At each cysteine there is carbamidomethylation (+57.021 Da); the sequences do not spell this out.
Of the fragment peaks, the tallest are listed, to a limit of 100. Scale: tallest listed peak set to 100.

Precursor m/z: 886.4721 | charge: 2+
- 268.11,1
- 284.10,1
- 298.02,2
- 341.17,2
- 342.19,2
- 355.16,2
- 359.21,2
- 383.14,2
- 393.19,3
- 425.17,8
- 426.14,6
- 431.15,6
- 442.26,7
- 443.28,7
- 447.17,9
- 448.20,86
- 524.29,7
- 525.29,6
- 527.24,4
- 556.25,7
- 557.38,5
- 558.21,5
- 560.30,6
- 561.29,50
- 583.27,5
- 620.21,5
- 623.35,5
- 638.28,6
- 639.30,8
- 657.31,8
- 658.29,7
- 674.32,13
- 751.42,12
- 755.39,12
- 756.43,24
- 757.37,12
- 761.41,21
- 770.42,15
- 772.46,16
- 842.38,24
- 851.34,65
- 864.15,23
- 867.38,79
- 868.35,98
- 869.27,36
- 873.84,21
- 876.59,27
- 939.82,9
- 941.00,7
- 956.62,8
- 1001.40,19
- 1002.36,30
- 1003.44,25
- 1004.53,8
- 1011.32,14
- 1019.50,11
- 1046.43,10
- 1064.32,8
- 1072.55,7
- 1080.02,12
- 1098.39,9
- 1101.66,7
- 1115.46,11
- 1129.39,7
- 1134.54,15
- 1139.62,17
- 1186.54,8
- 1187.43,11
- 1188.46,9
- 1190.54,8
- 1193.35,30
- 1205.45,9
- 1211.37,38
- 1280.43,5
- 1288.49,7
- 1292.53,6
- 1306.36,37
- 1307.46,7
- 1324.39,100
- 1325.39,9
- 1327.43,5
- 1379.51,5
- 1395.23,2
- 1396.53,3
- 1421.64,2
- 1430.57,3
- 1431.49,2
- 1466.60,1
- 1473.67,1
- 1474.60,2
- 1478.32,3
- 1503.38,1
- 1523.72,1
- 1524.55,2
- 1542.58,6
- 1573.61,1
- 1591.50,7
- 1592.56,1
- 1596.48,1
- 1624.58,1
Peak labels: {"448.20": "y4", "561.29": "y5", "674.32": "y6", "761.41": "y7", "1134.54": "y10", "1205.45": "y11", "1292.53": "y12", "1379.51": "y13", "1542.58": "y14", "393.19": "b3", "1011.32": "b9", "1098.39": "b10", "1211.37": "b11", "1324.39": "b12", "1421.64": "b13", "431.15": "y4-17", "657.31": "y6-17", "620.21": "b6-18", "1193.35": "b11-18", "1325.39": "b12 iso1"}
Sequence: TQYSSAMLESLLPGIR(+6) [99%]
PTMs: a heavy SILAC label on R16
Elemental formula: C71[13C]6H128N20O25S
Monoisotopic mass: 1770.9281 Da
Mass error: +0.8 ppm
Bond coverage: 10 of 15
Source protein: Puromycin-sensitive aminopeptidase (NPEPPS, P55786)
Taxon: Homo sapiens
Residues whose order the peaks leave open: T1-Q2, M7-E9, G14-R16

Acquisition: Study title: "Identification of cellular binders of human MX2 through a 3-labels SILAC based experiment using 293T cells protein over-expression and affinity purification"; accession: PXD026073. This sample is of Homo sapiens origin. Digestion: trypsin. The spectra were recorded on LTQ Orbitrap Velos. Fragment m/z values are accurate only to about 0.5.